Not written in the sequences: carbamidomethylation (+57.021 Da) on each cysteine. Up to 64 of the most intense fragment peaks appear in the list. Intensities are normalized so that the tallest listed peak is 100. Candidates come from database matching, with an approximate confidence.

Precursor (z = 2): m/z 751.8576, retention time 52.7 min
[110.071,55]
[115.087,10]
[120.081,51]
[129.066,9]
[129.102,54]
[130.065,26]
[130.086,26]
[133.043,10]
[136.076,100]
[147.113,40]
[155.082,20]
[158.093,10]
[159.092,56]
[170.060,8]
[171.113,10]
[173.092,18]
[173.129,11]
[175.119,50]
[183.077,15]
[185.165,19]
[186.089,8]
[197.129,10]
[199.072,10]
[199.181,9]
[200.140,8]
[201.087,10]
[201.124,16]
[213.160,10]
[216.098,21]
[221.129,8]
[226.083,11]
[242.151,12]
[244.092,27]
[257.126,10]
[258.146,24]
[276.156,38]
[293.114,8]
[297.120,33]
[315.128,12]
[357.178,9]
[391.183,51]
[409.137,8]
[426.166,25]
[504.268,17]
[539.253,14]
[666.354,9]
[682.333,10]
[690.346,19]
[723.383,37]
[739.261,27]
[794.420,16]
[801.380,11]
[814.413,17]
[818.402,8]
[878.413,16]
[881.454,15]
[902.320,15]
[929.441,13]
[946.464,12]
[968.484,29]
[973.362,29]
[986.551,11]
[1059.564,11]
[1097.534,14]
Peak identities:
129.102  y1-H2O
130.086  y1-NH3
147.113  y1
159.092  imm(W)
173.092  a2
183.077  b2-H2O
201.087  b2
258.146  y2-H2O
276.156  y2
297.120  b3-H2O
315.128  b3
357.178  internal NEL
391.183  y3
426.166  b4-H2O
504.268  y4
690.346  y5
801.380  y6-NH3
818.402  y6
929.441  y7-NH3
946.464  y7
Ranking:
  EANELQQWIN[Deamidated]EK | 0.99
Chemical formula: C65H99N17O24; Backbone bonds with an ion: 9 of 11; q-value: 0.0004; Stretches of unproven order: E1-A2, E4-L5

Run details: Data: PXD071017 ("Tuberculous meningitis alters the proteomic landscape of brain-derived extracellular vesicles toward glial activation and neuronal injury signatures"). The sample derives from Oryctolagus cuniculus. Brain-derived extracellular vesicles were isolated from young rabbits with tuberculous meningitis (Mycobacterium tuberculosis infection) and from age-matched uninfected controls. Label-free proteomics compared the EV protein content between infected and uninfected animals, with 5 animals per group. The protein sample was treated with trypsin for digestion. These spectra were measured on Orbitrap Exploris 240.